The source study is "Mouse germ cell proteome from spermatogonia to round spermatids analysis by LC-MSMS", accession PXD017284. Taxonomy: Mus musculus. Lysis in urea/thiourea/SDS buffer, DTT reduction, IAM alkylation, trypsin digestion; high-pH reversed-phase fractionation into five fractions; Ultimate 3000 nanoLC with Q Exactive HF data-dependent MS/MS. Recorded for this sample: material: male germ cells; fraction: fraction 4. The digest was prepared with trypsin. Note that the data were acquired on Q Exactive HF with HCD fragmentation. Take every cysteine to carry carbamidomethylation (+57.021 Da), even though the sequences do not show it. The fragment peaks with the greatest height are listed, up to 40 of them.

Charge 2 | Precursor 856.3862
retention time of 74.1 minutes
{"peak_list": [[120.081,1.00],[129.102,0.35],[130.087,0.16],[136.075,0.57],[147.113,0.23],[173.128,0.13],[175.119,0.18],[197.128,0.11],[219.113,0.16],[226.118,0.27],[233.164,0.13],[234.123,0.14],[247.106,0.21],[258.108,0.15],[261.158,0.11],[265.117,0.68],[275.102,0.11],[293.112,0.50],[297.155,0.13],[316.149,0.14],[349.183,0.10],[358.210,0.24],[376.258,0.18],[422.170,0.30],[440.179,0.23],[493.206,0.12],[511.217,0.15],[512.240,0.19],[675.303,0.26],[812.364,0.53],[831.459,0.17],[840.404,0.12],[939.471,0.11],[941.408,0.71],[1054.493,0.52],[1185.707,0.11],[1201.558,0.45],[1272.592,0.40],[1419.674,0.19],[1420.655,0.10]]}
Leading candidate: EYFAFIEHYYSSR
Confidence: 0.99
PTMs: none
Theoretical neutral mass: 1710.7678 Da
Precursor mass error: -5.8 ppm
Matched intensity: 71%
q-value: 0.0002
Residues the ladder does not order: E1-Y2
Fragment assignments: 120.081 imm F, 136.075 imm Y, 175.119 y1, 219.113 int FA, 233.164 int FI-CO, 261.158 int FI, 265.117 a2, 275.102 b2-H2O, 293.112 b2, 349.183 y3, 422.170 b3-H2O, 440.179 b3, 493.206 b4-H2O, 511.217 b4, 512.240 y4, 675.303 y5, 812.364 y6, 941.408 y7, 1054.493 y8, 1201.558 y9, 1272.592 y10, 1419.674 y11